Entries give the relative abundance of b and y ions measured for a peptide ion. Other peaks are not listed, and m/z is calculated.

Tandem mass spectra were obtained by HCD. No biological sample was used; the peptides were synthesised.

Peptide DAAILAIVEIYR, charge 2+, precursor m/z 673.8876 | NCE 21
(175.119,4.1) (y1)
(187.071,9.0) (b2)
(258.108,56.0) (b3)
(338.182,13.1) (y2)
(371.193,65.8) (b4)
(451.266,12.9) (y3)
(484.277,35.5) (b5)
(488.795,1.9) (y8 2+)
(545.337,7.0) (y9 2+)
(555.314,40.9) (b6)
(580.309,29.2) (y4)
(580.856,3.2) (y10 2+)
(668.398,23.9) (b7)
(679.377,48.3) (y5)
(767.466,12.2) (b8)
(792.461,53.9) (y6)
(863.499,83.6) (y7)
(896.509,9.0) (b9)
(976.583,100.0) (y8)
(1009.593,5.1) (b10)
(1089.667,14.4) (y9)
(1160.704,2.9) (y10)
(1172.656,0.7) (b11)

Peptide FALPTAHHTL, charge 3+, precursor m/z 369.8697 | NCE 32
(132.102,20.2) (y1)
(219.113,79.9) (b2)
(233.150,38.1) (y2)
(332.197,9.4) (b3)
(340.180,5.4) (y6 2+)
(370.208,99.5) (y3)
(388.706,100.0) (y7 2+)
(507.267,40.4) (y4)
(578.305,44.6) (y5)
(679.352,73.4) (y6)
(776.405,62.4) (y7)

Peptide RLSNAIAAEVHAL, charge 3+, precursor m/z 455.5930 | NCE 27
(132.102,5.5) (y1)
(203.139,0.9) (y2)
(271.656,4.1) (b5 2+)
(320.177,1.8) (y6 2+)
(328.198,3.5) (b6 2+)
(340.198,14.2) (y3)
(355.695,1.8) (y7 2+)
(363.716,0.8) (b7 2+)
(439.266,5.8) (y4)
(471.267,17.9) (b4)
(542.305,100.0) (b5)
(568.309,7.6) (y5)
(639.346,14.7) (y6)
(655.389,12.9) (b6)
(710.383,28.4) (y7)
(726.426,4.2) (b7)
(823.467,1.2) (y8)

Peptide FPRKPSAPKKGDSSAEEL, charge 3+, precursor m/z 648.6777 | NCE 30
(132.102,31.1) (y1)
(261.145,9.9) (y2)
(390.187,2.5) (y3)
(392.727,12.4) (b7 2+)
(401.230,1.5) (b3)
(505.301,5.4) (b9 2+)
(529.325,7.1) (b4)
(569.348,5.7) (b10 2+)
(580.793,3.1) (y11 2+)
(655.372,12.3) (b12 2+)
(698.888,8.4) (b13 2+)
(742.404,15.6) (b14 2+)
(777.923,54.1) (b15 2+)
(784.446,19.5) (b7)
(842.444,100.0) (b16 2+)
(898.979,5.1) (y17 2+)
(906.966,48.8) (b17 2+)
(935.432,2.2) (y9)
(1009.594,3.8) (b9)
(1160.579,2.3) (y11)

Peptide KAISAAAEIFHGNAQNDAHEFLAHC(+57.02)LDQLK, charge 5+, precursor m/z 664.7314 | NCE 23
(147.113,17.7) (y1)
(200.139,23.5) (b2)
(260.197,3.8) (y2)
(313.223,21.8) (b3)
(371.708,5.5) (b8 2+)
(388.255,20.7) (y3)
(388.702,14.7) (y6 2+)
(400.255,5.3) (b4)
(428.250,4.4) (b9 2+)
(457.232,24.2) (y7 2+)
(461.246,2.4) (b14 3+)
(471.293,6.5) (b5)
(492.750,2.0) (y8 2+)
(503.282,7.7) (y4)
(504.254,30.2) (y12 3+)
(527.933,100.0) (y13 3+)
(541.946,2.2) (b16 3+)
(542.330,6.3) (b6)
(549.292,1.9) (y9 2+)
(566.275,3.4) (y14 3+)
(570.314,31.1) (b11 2+)
(580.288,41.1) (b17 3+)
(598.825,8.8) (b12 2+)
(604.290,5.6) (y15 3+)
(613.367,2.7) (b7)
(616.366,23.1) (y5)
(622.826,14.1) (y10 2+)
(649.654,14.7) (b19 3+)
(670.655,7.6) (y17 3+)
(687.348,20.4) (y11 2+)
(691.365,10.6) (b14 2+)
(692.668,13.3) (b20 3+)
(708.669,5.0) (y18 3+)
(727.676,28.0) (y19 3+)
(741.691,7.0) (b21 3+)
(742.409,24.4) (b8)
(755.394,8.8) (b15 2+)
(755.877,27.1) (y12 2+)
(773.363,31.0) (y20 3+)
(776.397,36.9) (y6)
(779.385,9.3) (b22 3+)
(791.396,8.1) (y13 2+)
(803.065,21.5) (b23 3+)
(822.385,22.4) (y21 3+)
(848.751,5.6) (b24 3+)
(848.909,3.3) (y14 2+)
(855.493,14.8) (b9)
(860.080,6.2) (y22 3+)
(869.929,32.9) (b17 2+)
(903.094,4.8) (y23 3+)
(905.448,9.1) (b18 2+)
(905.931,16.0) (y15 2+)
(926.773,11.9) (y24 3+)
(950.452,16.3) (y25 3+)
(974.131,11.9) (y26 3+)
(1002.562,10.0) (b10)
(1003.142,38.0) (y27 3+)

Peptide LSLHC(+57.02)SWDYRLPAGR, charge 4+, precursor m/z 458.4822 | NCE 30
(175.119,2.1) (y1)
(200.619,0.8) (y4 2+)
(201.123,4.6) (b2)
(226.137,0.4) (b4 2+)
(232.140,0.3) (y2)
(303.178,0.7) (y3)
(335.211,0.8) (y6 2+)
(400.230,5.8) (y4)
(416.743,100.0) (y7 2+)
(442.708,0.2) (b7 2+)
(451.266,0.8) (b4)
(474.257,12.3) (y8 2+)
(506.574,38.6) (y12 3+)
(513.314,3.7) (y5)
(544.268,6.2) (y13 3+)
(567.296,7.2) (y9 2+)
(573.279,25.2) (y14 3+)
(610.812,13.4) (y10 2+)
(659.803,0.8) (b10 2+)
(690.828,48.0) (y11 2+)
(698.329,0.9) (b6)
(759.357,17.3) (y12 2+)
(832.479,0.9) (y7)